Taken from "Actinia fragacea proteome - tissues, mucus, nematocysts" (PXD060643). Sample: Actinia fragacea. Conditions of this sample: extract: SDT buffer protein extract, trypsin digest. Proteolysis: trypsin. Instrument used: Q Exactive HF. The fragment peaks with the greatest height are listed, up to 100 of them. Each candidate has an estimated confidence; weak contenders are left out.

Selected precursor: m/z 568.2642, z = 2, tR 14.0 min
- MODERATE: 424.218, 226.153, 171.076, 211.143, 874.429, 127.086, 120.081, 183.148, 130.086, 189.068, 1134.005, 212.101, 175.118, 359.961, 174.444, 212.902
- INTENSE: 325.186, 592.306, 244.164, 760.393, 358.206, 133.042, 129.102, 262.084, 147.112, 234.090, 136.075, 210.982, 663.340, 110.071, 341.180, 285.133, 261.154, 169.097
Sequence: C[Carbamidomethyl]TNPAPAYGGK - near certain, 99%
Mods: carbamidomethylation on C1
Explained intensity: 50%
Bonds covered: 7 of 10
Precursor neutral mass: 1134.514 Da
Termini: one end was not made by the enzyme
Order taken from the database: C1-T2, P6-A7
Fragment annotation: {"y1-H2O": 129.10, "y1-NH3": 130.09, "a1": 133.04, "Imm-Y": 136.08, "y1": 147.11, "PA internal": 169.10, "NP internal": 212.10, "a2": 234.09, "y3": 261.15, "b2": 262.08, "y4": 424.22, "y6": 592.31, "y7": 663.34, "y8": 760.39, "y9": 874.43}